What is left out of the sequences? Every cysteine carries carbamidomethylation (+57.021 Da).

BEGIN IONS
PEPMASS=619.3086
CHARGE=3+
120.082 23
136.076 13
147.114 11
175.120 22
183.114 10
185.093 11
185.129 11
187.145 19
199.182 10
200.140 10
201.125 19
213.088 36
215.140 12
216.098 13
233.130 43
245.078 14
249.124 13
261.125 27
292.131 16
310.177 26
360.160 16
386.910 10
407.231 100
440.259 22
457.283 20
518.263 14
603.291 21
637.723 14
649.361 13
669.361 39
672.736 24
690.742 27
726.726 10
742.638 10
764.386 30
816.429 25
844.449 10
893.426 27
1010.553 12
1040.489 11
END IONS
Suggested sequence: KITNPDFFEDLEPYK (near certain)
Modified residues: none; Molecular formula: C87H126N18O27; Precursor mass error: -0.0 ppm; Intensity explained: 69%; Bonds covered: 9 of 14; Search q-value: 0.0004; Protein match: Calnexin (MGAL_10B072032, A0A8B6F1Q0); Taxon: Mytilus galloprovincialis; Neutral mass: 1854.904 Da
Ion assignments:
- imm(F), 120.082
- imm(Y), 136.076
- y(1), 147.114
- int(PD-CO), 185.093
- int(IT-CO), 187.145
- int(PD), 213.088
- int(IT), 215.140
- int(TN), 216.098
- int(PY-CO), 233.130
- int(ED), 245.078
- int(PY), 261.125
- y(2), 310.177
- int(PDF), 360.160
- y(3), 407.231
- b(4)-NH3, 440.259
- b(4), 457.283
- y(4)-H2O, 518.263
- y(5), 649.361
- b(6), 669.361
- y(6), 764.386
- b(7), 816.429
- y(7), 893.426
- y(8), 1040.489

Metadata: The sample was obtained from Mytilus galloprovincialis. The sample: material: digestive gland. Enzyme: trypsin. MS/MS acquired on LTQ Orbitrap Velos.